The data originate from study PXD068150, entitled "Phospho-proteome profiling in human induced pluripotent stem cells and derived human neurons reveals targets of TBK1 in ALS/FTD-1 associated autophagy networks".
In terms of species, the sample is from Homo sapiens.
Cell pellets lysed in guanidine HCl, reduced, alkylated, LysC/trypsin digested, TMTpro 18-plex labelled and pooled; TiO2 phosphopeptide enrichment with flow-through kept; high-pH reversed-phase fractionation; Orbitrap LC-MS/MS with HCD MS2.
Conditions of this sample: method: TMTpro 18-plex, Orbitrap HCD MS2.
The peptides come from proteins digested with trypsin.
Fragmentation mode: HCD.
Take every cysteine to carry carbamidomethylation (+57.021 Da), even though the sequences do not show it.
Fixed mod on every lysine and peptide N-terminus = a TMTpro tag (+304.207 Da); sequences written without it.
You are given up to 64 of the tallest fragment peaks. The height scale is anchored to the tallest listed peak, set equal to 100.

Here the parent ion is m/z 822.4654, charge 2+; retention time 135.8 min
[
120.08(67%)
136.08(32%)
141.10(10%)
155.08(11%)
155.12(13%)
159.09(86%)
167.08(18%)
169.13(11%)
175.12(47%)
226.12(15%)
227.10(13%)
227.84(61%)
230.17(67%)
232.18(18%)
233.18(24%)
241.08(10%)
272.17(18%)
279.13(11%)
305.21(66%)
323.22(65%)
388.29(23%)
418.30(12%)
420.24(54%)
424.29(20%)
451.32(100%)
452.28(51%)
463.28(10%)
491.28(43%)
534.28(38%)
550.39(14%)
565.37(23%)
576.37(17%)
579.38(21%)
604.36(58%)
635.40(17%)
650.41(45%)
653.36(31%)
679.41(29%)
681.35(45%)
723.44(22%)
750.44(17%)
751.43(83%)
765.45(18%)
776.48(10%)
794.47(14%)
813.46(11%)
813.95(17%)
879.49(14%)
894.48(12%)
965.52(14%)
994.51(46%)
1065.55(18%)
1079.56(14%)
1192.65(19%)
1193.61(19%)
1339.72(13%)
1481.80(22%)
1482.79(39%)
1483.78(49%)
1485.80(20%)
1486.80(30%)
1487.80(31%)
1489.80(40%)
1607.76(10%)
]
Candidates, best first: {"FLNAEN[+0.9840]AQK": "99%"}
Modified residues: deamidation on N6
Theoretical neutral mass: 1642.9176 Da
Explained intensity: 33%
Backbone bonds with an ion: 8 of 8
Protein match: Ran-specific GTPase-activating protein (RANBP1, P43487)
Position in protein: 142-150
Measured neutral mass: 1642.916 Da
Identified fragments: 120.08: imm. F, 305.21: whole tag, 424.29: a1+, 451.32: y1+, 452.28: b1+, 565.37: b2+, 579.38: y2+, 650.41: y3+, 679.41: b3+, 750.44: b4+, 765.45: y4+, 813.46: parent-H2O++, 813.95: parent-NH3++, 879.49: b5+, 894.48: y5+, 965.52: y6+, 994.51: b6+, 1065.55: b7+, 1079.56: y7+, 1192.65: y8+, 1193.61: b8+